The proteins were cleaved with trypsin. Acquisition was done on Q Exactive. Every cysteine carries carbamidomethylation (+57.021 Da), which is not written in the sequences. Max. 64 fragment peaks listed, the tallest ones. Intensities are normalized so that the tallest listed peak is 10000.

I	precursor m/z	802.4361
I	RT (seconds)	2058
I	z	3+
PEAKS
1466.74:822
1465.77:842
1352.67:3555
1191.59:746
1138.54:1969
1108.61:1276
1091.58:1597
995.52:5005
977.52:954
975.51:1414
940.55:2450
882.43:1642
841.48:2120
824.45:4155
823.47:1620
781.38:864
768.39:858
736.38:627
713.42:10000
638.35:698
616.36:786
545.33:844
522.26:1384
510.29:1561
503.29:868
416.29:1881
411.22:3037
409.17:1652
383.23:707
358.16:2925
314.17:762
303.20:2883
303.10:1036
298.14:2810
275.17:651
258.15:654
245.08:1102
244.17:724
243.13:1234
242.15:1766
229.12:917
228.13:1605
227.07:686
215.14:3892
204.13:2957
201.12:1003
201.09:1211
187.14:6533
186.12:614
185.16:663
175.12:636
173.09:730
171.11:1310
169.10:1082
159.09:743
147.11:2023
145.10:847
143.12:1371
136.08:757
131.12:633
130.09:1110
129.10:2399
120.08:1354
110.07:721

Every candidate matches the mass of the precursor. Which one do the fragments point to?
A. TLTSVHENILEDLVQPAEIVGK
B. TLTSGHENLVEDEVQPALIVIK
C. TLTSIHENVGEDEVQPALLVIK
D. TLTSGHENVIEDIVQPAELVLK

Option A.

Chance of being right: 99%
Fragment assignments: 110.07 [immonium H], 129.10 [y1-H2O+], 130.09 [y1-NH3+], 147.11 [y1+], 169.10 [int(PA)], 173.09 [int(AE-CO)], 186.12 [y2-H2O+], 187.14 [a2+], 201.09 [int(AE)], 201.12 [int(DL-CO)], 204.13 [y2+], 215.14 [b2+], 227.07 [int(ED-H2O)], 228.13 [int(NI)], 229.12 [int(DL)], 243.13 [int(LE)], 245.08 [int(ED)], 298.14 [int(PAE)], 303.20 [y3+], 314.17 [int(AEI)], 358.16 [int(LED)], 411.22 [int(PAEI)], 416.29 [y4+], 510.29 [int(PAEIV)], 545.33 [y5+], 616.36 [y6+], 713.42 [y7+], 768.39 [b7+], 823.47 [y8-H2O+], 824.45 [y8-NH3+], 841.48 [y8+], 882.43 [b8+], 940.55 [y9+], 995.52 [b9+], 1091.58 [b10-NH3+], 1108.61 [b10+], 1352.67 [b12+], 1465.77 [b13+]